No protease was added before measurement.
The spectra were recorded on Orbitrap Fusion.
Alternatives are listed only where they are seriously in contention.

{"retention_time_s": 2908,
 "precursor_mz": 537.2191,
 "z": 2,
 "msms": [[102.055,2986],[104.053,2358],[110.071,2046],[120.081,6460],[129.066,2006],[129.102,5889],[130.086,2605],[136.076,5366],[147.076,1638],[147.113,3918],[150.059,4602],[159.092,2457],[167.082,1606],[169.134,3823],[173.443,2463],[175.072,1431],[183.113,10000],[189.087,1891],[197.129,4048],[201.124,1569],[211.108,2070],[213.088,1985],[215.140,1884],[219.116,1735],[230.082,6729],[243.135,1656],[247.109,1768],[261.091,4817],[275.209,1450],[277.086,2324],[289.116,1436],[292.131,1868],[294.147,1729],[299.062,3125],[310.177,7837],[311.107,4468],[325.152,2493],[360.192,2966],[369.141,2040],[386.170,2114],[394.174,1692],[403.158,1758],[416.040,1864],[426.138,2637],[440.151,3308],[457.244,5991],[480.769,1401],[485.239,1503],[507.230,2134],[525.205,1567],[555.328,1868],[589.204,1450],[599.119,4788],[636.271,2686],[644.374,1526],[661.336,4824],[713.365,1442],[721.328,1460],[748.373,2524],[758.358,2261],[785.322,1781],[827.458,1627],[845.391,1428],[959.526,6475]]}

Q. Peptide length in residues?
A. 9 residues.

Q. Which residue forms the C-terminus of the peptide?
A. M, methionine.

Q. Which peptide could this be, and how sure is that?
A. SSNPVYM(ox)EM
Assignment confidence: 0.98
Next best: none

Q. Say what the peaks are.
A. 102.055 immonium E | 104.053 immonium M | 136.076 immonium Y | 147.076 a2 | 150.059 y1 | 175.072 b2 | 261.091 y2-H2O | 289.116 b3 | 369.141 b4-NH3 | 386.170 b4 | 426.138 y3 | 457.244 a5 | 485.239 b5 | 525.205 y4-CH4SO | 589.204 y4 | 721.328 y6-CH4SO | 785.322 y6

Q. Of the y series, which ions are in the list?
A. y1, y3, y4 and y6.

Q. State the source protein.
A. BLOC-2 complex member HPS5 (HPS5, Q9UPZ3), residues 817 to 825.

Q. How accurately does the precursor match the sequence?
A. The theoretical value, m/z 537.2175, yields a relative error of +2.9 ppm.

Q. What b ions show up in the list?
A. b2, b3, b4 and b5.